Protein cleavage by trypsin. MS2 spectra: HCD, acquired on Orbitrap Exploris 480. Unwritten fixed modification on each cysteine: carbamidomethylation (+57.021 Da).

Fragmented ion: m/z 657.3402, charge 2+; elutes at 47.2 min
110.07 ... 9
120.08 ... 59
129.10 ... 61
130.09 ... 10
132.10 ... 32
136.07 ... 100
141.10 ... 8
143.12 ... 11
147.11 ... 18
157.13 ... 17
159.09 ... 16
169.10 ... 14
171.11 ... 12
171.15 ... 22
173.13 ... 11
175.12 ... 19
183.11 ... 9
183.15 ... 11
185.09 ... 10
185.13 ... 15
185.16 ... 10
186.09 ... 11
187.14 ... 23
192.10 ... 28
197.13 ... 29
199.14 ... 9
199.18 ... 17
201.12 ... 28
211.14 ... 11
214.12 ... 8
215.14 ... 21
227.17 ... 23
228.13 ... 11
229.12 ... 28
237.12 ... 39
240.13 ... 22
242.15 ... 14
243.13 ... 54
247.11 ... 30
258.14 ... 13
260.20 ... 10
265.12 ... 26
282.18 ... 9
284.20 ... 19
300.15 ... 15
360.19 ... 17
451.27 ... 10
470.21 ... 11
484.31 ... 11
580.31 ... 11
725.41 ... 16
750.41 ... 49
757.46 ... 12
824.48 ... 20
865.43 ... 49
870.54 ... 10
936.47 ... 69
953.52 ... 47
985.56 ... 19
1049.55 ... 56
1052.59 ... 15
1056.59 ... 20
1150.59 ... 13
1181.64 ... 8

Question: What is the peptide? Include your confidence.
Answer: YTLADGLEYLR (confident, 99%)

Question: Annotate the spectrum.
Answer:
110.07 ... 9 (?)
120.08 ... 59 (?)
129.10 ... 61 (?)
130.09 ... 10 (?)
132.10 ... 32 (?)
136.07 ... 100 (imm(Y))
141.10 ... 8 (?)
143.12 ... 11 (?)
147.11 ... 18 (?)
157.13 ... 17 (?)
159.09 ... 16 (?)
169.10 ... 14 (?)
171.11 ... 12 (?)
171.15 ... 22 (?)
173.13 ... 11 (?)
175.12 ... 19 (y1)
183.11 ... 9 (?)
183.15 ... 11 (?)
185.09 ... 10 (?)
185.13 ... 15 (?)
185.16 ... 10 (?)
186.09 ... 11 (?)
187.14 ... 23 (?)
192.10 ... 28 (?)
197.13 ... 29 (?)
199.14 ... 9 (?)
199.18 ... 17 (?)
201.12 ... 28 (?)
211.14 ... 11 (?)
214.12 ... 8 (?)
215.14 ... 21 (?)
227.17 ... 23 (?)
228.13 ... 11 (?)
229.12 ... 28 (?)
237.12 ... 39 (a2)
240.13 ... 22 (?)
242.15 ... 14 (?)
243.13 ... 54 (?)
247.11 ... 30 (b2-H2O)
258.14 ... 13 (?)
260.20 ... 10 (?)
265.12 ... 26 (b2)
282.18 ... 9 (?)
284.20 ... 19 (?)
300.15 ... 15 (LAD internal)
360.19 ... 17 (b3-H2O)
451.27 ... 10 (y3)
470.21 ... 11 (?)
484.31 ... 11 (?)
580.31 ... 11 (y4)
725.41 ... 16 (?)
750.41 ... 49 (y6)
757.46 ... 12 (?)
824.48 ... 20 (?)
865.43 ... 49 (y7)
870.54 ... 10 (?)
936.47 ... 69 (y8)
953.52 ... 47 (?)
985.56 ... 19 (?)
1049.55 ... 56 (y9)
1052.59 ... 15 (?)
1056.59 ... 20 (?)
1150.59 ... 13 (y10)
1181.64 ... 8 (?)

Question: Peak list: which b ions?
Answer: b2.